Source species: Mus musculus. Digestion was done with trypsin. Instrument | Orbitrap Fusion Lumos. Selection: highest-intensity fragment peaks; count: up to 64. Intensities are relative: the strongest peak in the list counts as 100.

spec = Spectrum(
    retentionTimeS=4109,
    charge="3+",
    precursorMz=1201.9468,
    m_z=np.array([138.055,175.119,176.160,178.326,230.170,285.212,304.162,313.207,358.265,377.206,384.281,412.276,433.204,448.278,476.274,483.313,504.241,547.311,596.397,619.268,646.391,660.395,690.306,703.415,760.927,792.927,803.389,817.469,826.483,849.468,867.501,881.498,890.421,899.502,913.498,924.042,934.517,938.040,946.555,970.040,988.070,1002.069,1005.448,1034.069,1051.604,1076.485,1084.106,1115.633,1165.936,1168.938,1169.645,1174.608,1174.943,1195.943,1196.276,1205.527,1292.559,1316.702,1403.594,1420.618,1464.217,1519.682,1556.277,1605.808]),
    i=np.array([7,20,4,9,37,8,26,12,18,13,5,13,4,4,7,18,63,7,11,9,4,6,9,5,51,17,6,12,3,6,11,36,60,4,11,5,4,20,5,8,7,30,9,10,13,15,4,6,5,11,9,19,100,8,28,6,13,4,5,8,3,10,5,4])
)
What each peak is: none made
Sequences that fit: unassigned
Neutral mass: 3602.819 Da